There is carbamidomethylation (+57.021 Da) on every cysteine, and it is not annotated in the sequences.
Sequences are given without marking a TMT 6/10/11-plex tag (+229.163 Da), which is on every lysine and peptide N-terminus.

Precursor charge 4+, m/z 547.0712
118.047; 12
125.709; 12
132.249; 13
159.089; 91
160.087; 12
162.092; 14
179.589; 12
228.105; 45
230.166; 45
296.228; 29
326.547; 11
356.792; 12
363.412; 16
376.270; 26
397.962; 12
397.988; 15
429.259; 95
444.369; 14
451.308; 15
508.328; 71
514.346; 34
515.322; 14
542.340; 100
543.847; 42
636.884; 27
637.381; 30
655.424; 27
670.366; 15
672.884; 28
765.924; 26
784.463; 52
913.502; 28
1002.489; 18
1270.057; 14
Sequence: AQLIEEWANS(-h2o)VKK 0.85; alternatively something unlisted 0.15
PTMs: dehydration on S10; Monoisotopic mass: 2184.2875 Da; Precursor mass error: -14.5 ppm; Matched intensity: 69%; Cleavages seen: 9 of 12; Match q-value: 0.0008; Protein match: Neuroserpin (Serpini1, O35684); Species: Mus musculus; Observed mass: 2184.256 Da; Stretches of unproven order: A1-Q2, S10-K12
Peaks accounted for:
y1 376.270
y4²⁺ 451.308
y5²⁺ 508.328
y6²⁺ 543.847
y7²⁺ 636.884
y9²⁺ 765.924
b2 429.259
b3 542.340
b4 655.424
b5 784.463
b6 913.502
a3 514.346
immonium W 159.089
whole tag 230.166
y7²⁺ iso1 637.381

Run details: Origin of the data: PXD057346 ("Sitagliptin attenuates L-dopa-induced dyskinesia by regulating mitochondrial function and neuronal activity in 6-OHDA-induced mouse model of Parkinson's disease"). Organism of origin: Mus musculus. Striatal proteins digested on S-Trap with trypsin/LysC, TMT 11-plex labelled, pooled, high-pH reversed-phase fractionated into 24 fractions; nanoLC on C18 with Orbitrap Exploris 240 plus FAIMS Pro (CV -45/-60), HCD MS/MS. Sample conditions: run type: fraction series; material: striatum; mixed conditions: vehicle + L-dopa and sitagliptin + L-dopa; fraction: fraction 03. Cleaved with trypsin. Run on Orbitrap Exploris 240, fragmented with HCD.